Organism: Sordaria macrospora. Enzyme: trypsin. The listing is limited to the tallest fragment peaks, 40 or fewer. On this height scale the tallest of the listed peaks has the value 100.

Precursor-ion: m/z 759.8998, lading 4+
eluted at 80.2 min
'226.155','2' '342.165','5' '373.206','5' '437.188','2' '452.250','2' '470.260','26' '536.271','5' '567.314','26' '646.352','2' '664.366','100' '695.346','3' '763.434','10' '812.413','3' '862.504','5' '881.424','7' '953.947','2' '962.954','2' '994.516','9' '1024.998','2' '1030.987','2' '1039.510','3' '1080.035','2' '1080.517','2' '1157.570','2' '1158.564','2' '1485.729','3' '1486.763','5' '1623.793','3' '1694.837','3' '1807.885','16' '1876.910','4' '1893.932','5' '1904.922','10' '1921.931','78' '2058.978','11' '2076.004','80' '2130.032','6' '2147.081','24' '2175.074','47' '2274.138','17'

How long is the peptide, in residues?
The peptide has 26 residues.

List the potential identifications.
{"YRDFLWLYNTLHANNPGVVVPPPPEK": "secure"}

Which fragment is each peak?
373.206 = y3, 470.260 = y4, 567.314 = y5, 664.366 = y6, 763.434 = y7, 862.504 = y8, 695.346 = b5, 881.424 = b6, 994.516 = b7, 1157.570 = b8, 1807.885 = b14, 1921.931 = b15, 2076.004 = b17, 2175.074 = b18, 2274.138 = b19, 452.250 = y4-H2O, 646.352 = y6-H2O, 1904.922 = b15-NH3, 2058.978 = b17-NH3, 1893.932 = a15, 2147.081 = a18, 437.188 = internal HANN, 1158.564 = b8 iso1

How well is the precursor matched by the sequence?
The calculated m/z equals 759.8987; accordingly, the error equals +1.4 ppm.

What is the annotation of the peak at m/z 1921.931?
Ion: b15. m/z: 1921.931. Corresponds to the first 15 residues (YRDFLWLYNTLHANN), charge 1+.